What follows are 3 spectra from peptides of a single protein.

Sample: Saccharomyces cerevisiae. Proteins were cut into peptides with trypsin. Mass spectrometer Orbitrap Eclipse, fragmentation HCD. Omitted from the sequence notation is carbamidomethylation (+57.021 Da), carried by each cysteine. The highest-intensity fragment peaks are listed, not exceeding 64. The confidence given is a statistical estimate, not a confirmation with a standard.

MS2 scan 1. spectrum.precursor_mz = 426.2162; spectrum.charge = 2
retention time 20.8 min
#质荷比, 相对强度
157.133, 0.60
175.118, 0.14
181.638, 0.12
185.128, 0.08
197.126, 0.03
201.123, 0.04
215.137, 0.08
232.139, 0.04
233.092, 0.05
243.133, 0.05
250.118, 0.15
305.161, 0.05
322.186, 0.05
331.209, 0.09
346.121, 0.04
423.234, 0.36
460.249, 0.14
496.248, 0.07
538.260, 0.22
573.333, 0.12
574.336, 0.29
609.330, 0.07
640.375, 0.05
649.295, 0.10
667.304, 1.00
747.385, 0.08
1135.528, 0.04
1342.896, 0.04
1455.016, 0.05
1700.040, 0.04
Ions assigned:
a2	157.133
y1	175.118
b2	185.128
IE-CO internal	215.137
IE internal	243.133
y2-NH3	305.161
y2	322.186
EDT internal	346.121
y3	423.234
y4	538.260
y5-H2O	649.295
y5	667.304
Top hit: AIEDTFR
Estimated confidence: very strong

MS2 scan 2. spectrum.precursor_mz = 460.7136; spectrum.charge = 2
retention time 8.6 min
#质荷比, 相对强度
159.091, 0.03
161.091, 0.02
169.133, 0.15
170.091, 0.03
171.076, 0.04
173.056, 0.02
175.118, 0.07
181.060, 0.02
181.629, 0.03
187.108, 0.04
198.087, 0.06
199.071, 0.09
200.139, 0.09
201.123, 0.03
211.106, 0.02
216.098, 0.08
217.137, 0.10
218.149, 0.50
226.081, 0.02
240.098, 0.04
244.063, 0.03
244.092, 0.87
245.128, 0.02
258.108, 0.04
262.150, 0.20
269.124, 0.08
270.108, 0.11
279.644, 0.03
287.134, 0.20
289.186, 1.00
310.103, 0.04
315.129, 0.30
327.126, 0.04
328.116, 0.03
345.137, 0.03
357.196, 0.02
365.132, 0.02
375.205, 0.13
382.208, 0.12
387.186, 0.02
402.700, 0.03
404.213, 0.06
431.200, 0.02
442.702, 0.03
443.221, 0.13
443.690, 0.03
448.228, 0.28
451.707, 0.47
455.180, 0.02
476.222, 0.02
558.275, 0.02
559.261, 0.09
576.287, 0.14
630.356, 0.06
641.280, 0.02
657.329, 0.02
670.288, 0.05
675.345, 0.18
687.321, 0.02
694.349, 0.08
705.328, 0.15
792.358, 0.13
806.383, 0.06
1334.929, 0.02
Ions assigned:
Imm-W	159.091
y1	175.118
b2-H2O	198.087
b2-NH3	199.071
b2	216.098
y2	262.150
y4-H2O++	279.644
b3-H2O	327.126
b3-NH3	328.116
b3	345.137
y3-NH3	431.200
y3	448.228
precursor-H2O++	451.707
y4-H2O	558.275
y4-NH3	559.261
y4	576.287
y5-H2O	687.321
y5	705.328
y6	792.358
Top hit: QSEQWSR
Estimated confidence: very strong

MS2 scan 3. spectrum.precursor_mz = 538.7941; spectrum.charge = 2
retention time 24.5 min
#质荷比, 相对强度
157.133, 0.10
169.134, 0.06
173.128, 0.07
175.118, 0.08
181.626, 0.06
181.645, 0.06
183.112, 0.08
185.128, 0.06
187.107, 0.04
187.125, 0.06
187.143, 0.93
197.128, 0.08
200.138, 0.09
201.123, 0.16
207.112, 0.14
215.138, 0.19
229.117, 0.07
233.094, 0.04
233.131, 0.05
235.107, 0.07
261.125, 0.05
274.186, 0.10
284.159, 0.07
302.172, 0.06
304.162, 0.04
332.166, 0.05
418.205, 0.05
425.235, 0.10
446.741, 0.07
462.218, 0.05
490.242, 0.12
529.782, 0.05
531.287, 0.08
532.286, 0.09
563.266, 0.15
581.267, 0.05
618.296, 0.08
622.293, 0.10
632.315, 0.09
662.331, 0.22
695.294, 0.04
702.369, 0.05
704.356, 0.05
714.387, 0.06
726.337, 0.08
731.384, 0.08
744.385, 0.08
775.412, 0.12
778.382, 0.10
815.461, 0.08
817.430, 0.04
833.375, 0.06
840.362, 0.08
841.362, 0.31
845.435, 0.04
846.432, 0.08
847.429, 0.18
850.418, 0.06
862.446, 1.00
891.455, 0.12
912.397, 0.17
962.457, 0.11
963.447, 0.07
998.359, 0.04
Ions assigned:
IS-CO internal	173.128
IS-H2O internal	183.112
a2	187.143
b2-H2O	197.128
IS internal	201.123
b2	215.138
b3-H2O	284.159
b3	302.172
y4	462.218
precursor-H2O++	529.782
y5	563.266
y6	662.331
y7	775.412
b8	815.461
y8-NH3	845.435
y8	862.446
Top hit: TISIVTAEDK
Estimated confidence: very strong

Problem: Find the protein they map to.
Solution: Nuclear protein STH1/NPS1 (STH1, P32597).

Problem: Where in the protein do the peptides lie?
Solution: AIEDTFR (78-84), QSEQWSR (338-344), TISIVTAEDK (1154-1163).

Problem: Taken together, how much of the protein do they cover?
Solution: Covered: 24 of 1359 residues = 2%.